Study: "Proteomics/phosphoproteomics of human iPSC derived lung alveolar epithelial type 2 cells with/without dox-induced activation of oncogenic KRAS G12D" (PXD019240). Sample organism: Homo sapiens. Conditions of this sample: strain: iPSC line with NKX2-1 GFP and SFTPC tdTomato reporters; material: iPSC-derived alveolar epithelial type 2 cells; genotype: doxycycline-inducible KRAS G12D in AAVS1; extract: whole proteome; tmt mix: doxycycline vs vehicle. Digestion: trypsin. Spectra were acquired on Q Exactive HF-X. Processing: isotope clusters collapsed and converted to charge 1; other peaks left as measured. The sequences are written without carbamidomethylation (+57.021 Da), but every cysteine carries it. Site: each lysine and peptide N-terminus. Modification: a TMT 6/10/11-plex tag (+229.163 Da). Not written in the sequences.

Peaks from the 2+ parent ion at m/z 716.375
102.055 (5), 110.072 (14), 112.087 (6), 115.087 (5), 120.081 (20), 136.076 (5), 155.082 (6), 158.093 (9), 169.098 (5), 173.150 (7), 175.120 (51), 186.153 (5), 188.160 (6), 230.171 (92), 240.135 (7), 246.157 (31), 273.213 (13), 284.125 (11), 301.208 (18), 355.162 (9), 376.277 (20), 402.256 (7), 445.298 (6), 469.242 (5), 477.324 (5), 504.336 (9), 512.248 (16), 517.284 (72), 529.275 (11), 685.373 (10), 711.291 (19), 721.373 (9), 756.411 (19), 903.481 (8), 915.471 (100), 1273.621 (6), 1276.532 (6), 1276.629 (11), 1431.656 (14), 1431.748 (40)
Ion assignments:
y1 +R 175.120
y2 +A 246.157
y5 +PGE 529.275
y9 915.471
b1 +A 301.208
b2 +T 402.256
b3 +D 517.284
b5 +PA 685.373
b6 +A 756.411
b7 +F 903.481
y1-NH3 158.093
y5-NH3 512.248
a1 273.213
precursor 1431.748
PG internal 155.082
PA internal 169.098
PAA internal 240.135
DPA internal 284.125
DPAA internal 355.162
imm(E) 102.055
imm(R-NH3) 112.087
imm(F) 120.081
intact tag 230.171
Best candidate: ATDPAAFPGEAR (prob. 99%)
PTMs: only the fixed ones
Chemical formula: C60[13C]4H99N16[15N]O20
Calculated monoisotopic mass: 1430.7357 Da
Share of listed intensity explained: 79%
Backbone bonds with an ion: 8 of 11
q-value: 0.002
Order not shown by the fragments: P4-A5, P8-E10